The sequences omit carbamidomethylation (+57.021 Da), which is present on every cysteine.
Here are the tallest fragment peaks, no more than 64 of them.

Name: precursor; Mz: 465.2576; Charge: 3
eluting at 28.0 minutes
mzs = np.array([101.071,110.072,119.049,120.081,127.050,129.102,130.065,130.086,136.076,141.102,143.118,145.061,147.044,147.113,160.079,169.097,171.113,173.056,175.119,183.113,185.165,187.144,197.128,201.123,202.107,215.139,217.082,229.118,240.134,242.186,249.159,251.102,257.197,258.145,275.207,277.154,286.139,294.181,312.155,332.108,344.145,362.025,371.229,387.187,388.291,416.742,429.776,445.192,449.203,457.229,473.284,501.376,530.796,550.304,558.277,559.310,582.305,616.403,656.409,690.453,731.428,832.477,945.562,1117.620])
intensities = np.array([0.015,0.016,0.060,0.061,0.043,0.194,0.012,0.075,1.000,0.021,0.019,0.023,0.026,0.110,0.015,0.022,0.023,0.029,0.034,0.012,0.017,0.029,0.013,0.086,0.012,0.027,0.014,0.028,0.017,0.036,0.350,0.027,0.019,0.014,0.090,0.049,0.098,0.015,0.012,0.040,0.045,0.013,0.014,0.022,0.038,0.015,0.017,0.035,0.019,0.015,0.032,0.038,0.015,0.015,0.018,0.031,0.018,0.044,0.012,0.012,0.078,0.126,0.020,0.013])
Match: YLGDLTDDLLKK - 99%
Error: +0.7 ppm | Share of listed intensity explained: 84%
Ions assigned: 129.102 y1-H2O, 130.086 y1-NH3, 136.076 Y immonium, 143.118 int LG-CO, 145.061 int GD-CO, 147.113 y1, 171.113 int LG, 173.056 int GD, 187.144 int LT-CO, 197.128 int LT-H2O, 201.123 int DL-CO, 215.139 int LT, 217.082 int TD, 229.118 int DL, 242.186 int LK, 249.159 a2, 257.197 y2-H2O, 275.207 y2, 277.154 b2, 286.139 int LGD, 332.108 int TDD, 344.145 int DDL, 387.187 int GDLT, 388.291 y3, 416.742 y7++, 445.192 int DLTD, 449.203 b4, 457.229 int DDLL, 473.284 y8++, 501.376 y4, 530.796 y9++, 550.304 y10-H2O++, 559.310 y10++, 616.403 y5, 731.428 y6, 832.477 y7, 945.562 y8

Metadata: Digestion protease: trypsin. Peptides were fragmented with HCD and the spectra were recorded on Q Exactive.